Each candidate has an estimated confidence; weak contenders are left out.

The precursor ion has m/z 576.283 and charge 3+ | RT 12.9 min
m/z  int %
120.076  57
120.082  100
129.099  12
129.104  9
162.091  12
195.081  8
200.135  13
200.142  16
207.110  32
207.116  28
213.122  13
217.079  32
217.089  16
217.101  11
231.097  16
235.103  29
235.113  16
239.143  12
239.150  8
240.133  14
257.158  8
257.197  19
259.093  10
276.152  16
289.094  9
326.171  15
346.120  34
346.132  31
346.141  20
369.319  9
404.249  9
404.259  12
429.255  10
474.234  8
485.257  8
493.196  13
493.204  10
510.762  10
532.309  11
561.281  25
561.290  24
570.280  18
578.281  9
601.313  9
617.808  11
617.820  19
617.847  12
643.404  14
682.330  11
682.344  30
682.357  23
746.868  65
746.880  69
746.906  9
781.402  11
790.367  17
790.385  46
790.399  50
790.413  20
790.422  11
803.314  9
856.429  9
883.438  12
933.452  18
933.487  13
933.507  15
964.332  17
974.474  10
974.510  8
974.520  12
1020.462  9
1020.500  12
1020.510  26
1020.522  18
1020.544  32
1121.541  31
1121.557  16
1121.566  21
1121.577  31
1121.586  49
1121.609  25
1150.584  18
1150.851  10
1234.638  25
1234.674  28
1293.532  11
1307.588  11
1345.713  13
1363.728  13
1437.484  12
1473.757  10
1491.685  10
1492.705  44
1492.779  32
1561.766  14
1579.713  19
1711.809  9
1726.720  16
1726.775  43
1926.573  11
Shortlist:
* FSEEITSGCQLQKKE - 99%
Modified residues: none
Molecular formula: C73H119N19O27S
Monoisotopic mass: 1725.8244 Da
Source protein: Cytokine receptor common subunit gamma (IL2RG, P31785)
Protein positions: 107-121
Species: Homo sapiens
Neutral mass: 1725.827 Da
Order taken from the database: G8-L11
Identified fragments: 120.082 immonium F | 207.110 a2 | 217.101 b2-H2O | 235.103 b2 | 276.152 y2 | 289.094 internal GCQ | 346.120 internal SEE | 346.141 b3-H2O | 404.249 y3 | 493.196 b4 | 510.762 y9++ | 532.309 y4 | 561.281 y10++ | 570.280 p-H2O+++ | 617.820 y11++ | 682.344 y12++ | 746.868 y13++ | 781.402 b14-H2O++ | 790.385 y14++ | 790.399 b14++ | 933.487 y8 | 1020.510 y9 | 1121.566 y10 | 1234.638 y11 | 1345.713 y12-H2O | 1363.728 y12 | 1492.705 y13 | 1561.766 b14-H2O | 1579.713 y14

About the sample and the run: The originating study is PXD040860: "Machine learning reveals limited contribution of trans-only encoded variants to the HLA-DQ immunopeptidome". This sample is of Homo sapiens origin. Experimental condition: run type: fraction series; strain: IHW09052; material: HLA-homozygous B lymphoblastoid cells; medium: RPMI with 15% fetal bovine serum and sodium pyruvate; extract: HLA-DQ-bound peptides (SPVL3 antibody affinity eluate); fraction: RP-HPLC fraction 18. Digestion protocol: none (no protease). Measurements were performed with TripleTOF 5600 as the instrument.